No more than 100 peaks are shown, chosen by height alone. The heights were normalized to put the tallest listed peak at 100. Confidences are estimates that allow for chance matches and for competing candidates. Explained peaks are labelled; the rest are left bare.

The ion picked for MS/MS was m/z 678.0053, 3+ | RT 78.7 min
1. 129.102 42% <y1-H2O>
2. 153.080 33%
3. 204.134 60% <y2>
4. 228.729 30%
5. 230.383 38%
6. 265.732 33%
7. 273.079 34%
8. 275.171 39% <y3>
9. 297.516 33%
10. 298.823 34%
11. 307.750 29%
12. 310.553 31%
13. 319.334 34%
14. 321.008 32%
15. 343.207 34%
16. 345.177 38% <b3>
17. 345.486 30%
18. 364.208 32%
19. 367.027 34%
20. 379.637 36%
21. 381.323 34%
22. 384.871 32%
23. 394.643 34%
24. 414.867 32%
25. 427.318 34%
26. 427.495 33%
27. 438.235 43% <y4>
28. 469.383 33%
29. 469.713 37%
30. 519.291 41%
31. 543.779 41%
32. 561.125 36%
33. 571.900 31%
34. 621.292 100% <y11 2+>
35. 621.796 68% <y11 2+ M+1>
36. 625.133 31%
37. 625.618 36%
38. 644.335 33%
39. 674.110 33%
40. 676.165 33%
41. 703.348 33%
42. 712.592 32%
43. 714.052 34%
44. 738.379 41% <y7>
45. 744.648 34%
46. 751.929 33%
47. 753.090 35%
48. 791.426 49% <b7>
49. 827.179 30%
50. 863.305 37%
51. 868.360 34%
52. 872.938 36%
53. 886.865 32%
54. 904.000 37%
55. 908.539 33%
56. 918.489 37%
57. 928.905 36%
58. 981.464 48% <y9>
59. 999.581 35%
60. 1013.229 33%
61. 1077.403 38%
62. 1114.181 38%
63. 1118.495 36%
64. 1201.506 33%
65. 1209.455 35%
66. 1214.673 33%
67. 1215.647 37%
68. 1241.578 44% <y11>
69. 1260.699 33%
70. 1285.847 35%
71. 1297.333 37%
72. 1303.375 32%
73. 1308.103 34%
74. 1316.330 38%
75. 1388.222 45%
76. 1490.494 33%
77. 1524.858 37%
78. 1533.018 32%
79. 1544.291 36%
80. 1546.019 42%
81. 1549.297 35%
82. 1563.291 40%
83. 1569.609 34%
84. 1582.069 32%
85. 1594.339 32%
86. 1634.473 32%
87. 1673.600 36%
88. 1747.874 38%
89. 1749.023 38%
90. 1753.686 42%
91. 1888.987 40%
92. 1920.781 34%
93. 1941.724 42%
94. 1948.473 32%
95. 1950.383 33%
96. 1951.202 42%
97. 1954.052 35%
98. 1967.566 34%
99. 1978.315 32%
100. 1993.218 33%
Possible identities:
1. TDKFLSVPYDQNSVYAGK - probable
Error: -0.4 ppm; Bonds covered: 7 of 17

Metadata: Derived from Chlamydomonas reinhardtii. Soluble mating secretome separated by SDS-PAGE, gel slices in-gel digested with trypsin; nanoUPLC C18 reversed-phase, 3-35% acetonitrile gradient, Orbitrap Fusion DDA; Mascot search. Experimental condition: material: soluble secretome of mating gametes; extract: SDS-PAGE gel slice, tryptic digest. Proteins were subjected to digestion with trypsin. Spectra were acquired on Orbitrap Fusion.